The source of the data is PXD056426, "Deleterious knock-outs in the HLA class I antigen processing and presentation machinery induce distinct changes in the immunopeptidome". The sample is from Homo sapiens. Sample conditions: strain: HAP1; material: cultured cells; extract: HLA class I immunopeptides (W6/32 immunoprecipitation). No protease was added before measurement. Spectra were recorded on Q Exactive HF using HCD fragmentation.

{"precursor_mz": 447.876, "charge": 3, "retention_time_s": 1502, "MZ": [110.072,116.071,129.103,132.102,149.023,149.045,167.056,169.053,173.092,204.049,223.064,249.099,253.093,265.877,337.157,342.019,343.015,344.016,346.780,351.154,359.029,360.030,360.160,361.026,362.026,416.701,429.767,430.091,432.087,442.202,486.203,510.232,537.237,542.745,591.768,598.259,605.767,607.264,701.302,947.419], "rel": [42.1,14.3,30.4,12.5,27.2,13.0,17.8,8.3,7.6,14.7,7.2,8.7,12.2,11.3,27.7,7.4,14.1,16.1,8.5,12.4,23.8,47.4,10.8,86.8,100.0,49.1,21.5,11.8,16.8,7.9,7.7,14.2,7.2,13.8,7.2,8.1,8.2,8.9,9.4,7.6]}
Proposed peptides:
  KEHDYRDEHL [0.90]
Modifications: none
Calculated monoisotopic mass: 1340.6109 Da
Matched intensity: 23%
Backbone bonds with an ion: 6 of 9
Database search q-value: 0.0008
Protein's organism: Homo sapiens
Residues whose order the peaks leave open: Y5-E8
Fragment annotation: Imm-H (110.072), y1 (132.102), y6^2+ (416.701), p-17^3+ (442.202), b4 (510.232), b8^2+ (537.237), y8^2+ (542.745), y9-18^2+ (598.259), b9^2+ (605.767), y9^2+ (607.264), y7 (947.419)